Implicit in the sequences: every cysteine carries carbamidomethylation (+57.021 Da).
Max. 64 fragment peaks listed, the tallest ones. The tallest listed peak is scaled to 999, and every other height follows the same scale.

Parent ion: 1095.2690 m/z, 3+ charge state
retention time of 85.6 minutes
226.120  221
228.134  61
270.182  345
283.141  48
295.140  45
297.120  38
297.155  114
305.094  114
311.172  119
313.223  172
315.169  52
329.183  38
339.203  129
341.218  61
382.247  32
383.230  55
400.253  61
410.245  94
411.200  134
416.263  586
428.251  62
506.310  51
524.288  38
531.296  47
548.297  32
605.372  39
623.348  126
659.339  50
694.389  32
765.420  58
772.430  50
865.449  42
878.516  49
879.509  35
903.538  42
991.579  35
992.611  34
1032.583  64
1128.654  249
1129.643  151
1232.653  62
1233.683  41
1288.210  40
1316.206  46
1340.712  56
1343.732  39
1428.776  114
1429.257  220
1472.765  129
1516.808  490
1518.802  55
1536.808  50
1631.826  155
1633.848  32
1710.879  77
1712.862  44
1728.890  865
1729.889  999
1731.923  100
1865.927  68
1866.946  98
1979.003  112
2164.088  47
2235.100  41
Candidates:
1. IVGASPQGQLVAAILHPN(deam)GNIAEFLLQDGLAR [good, 90%]
Formula: C147H239N41O44
Bonds covered: 15 of 31
Source protein: Probable endonuclease LCL3 (SMACR_05033, A0A8S9A2R0)
Residues: 242-273
Observed mass: 3282.785 Da
Order not fixed by the main ion series: I1-G3, P6-Q7, G8-I14, G19-I21, A22-E23, F24-L25, G29-R32
Ions assigned: 1729.89 = y16 isotope | 1728.89 = y16 | 416.26 = y4 | 1516.81 = y14 | 270.18 = b3 | 226.12 = internal PQ | 313.22 = a4 | 1631.83 = y15 | 411.20 = internal PQGQ | 623.35 = internal PQGQLV | 1428.78 = y27++ | 1979.00 = y18 | 410.25 = b5-H2O | 1710.88 = y16-H2O | 1865.93 = y17 | 1032.58 = y9 | 1232.65 = y11 | 428.25 = b5 | 341.22 = b4 | 400.25 = a5 | 228.13 = internal NI | 659.34 = y6 | 772.43 = y7 | 283.14 = internal PQG | 531.30 = y5 | 1316.21 = y25++

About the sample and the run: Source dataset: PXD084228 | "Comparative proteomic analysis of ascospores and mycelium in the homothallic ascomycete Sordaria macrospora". Source species: Sordaria macrospora. Mycelium (liquid SWG, 4 days) or ascospores (solid SWG, 9-12 days) ground in liquid nitrogen, lysed; 12% SDS-PAGE lanes cut into 6 slices, in-gel digestion, C18 STAGE tips; nanoLC C18 on Q Exactive HF, data-dependent top-10 HCD. Recorded for this sample: genotype: wild type; medium: SWG medium. Digested with trypsin. Acquisition details: instrument Q Exactive HF, fragmentation HCD.